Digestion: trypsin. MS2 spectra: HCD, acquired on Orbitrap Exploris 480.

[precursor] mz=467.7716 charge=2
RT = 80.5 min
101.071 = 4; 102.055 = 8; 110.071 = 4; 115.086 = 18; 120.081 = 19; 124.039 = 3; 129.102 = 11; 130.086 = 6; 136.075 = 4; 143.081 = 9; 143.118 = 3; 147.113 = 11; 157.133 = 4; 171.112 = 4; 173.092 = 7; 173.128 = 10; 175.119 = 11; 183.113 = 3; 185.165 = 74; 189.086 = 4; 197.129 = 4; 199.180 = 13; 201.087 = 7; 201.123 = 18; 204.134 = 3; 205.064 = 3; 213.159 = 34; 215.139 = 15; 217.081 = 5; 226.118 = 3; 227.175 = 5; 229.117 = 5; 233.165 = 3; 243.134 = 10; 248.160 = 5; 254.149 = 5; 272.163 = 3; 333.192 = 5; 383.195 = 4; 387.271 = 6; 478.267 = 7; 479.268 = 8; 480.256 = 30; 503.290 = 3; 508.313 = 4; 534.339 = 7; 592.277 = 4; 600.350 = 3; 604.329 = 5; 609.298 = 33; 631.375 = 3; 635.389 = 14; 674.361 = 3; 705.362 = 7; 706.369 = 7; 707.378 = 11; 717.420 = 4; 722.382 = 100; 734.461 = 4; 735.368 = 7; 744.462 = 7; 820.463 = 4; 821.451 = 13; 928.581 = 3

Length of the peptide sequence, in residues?
8 residues.

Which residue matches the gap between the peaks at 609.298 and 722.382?
The gap amounts to 113.084; the matching residue is leucine or isoleucine (L/I) at residue mass 113.084.

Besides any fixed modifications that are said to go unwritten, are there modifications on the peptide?
No reportable modification.

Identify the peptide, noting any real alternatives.
LVLEFASR
ID confidence: secure, 99%

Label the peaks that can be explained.
102.055  E immonium
120.081  F immonium
175.119  y1
185.165  a2
213.159  b2
215.139  internal LE-CO
243.134  internal LE
333.192  y3
480.256  y4
592.277  y5-NH3
609.298  y5
705.362  y6-NH3
722.382  y6
821.451  y7